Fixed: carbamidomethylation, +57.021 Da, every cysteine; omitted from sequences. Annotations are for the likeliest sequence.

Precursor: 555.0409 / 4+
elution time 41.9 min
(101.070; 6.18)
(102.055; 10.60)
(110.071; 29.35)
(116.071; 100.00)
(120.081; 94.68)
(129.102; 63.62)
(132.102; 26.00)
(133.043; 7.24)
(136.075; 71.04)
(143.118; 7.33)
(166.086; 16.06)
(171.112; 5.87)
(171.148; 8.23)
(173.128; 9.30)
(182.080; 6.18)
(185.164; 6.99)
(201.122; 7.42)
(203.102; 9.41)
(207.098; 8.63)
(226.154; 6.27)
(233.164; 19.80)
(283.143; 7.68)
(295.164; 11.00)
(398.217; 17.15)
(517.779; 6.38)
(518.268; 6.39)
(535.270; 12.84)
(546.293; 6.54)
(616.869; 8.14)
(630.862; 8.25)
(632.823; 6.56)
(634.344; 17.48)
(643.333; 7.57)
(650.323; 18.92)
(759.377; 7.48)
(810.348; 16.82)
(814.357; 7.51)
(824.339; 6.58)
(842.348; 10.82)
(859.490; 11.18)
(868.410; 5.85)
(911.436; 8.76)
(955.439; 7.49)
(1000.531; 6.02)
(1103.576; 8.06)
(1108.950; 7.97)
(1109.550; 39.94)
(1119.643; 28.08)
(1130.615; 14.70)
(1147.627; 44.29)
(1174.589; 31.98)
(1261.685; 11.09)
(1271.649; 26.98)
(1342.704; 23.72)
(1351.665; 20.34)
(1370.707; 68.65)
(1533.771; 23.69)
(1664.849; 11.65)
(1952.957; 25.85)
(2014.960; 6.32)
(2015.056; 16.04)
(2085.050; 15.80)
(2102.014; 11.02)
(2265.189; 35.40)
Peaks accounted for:
m/z 116.071: y1
m/z 203.102: y2
m/z 650.323: y6
m/z 810.348: y7
m/z 518.268: y18(4+)
m/z 398.217: b3
m/z 535.270: b4
m/z 634.344: b5
m/z 517.779: b9(2+)
m/z 1147.627: b10
m/z 630.862: b11(2+)
m/z 643.333: b16(3+)
m/z 2015.056: b17
m/z 1664.849: y15-18
m/z 1130.615: b10-17
m/z 2085.050: b18-17
m/z 233.164: a2
m/z 1119.643: a10
m/z 110.071: imm H
m/z 120.081: imm F
m/z 133.043: imm C(cam)
Best hit: FIHHVKTNGILFCGRFSSP
Conf.: 0.99
Modifications: only the fixed ones | Calculated monoisotopic mass: 2216.1313 Da | Cleavages seen: 12 of 18 | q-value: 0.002 | Neutral mass: 2216.134 Da | Stretches of unproven order: I2-H3, K6-G9, G14-F16

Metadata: Sample species: Mus musculus. Tissue homogenised in 6M guanidine HCl, proteins precipitated with 80% acetonitrile, HLB micro-elution SPE, reduction and alkylation; nano and normal flow LC-MS/MS on Ultimate 3000 with Q Exactive Plus, data-dependent acquisition, intact peptide search. Experimental condition: extract: 80% acetonitrile supernatant, HLB solid phase extraction, reduced and alkylated peptides. These peptides were analyzed without prior protease digestion.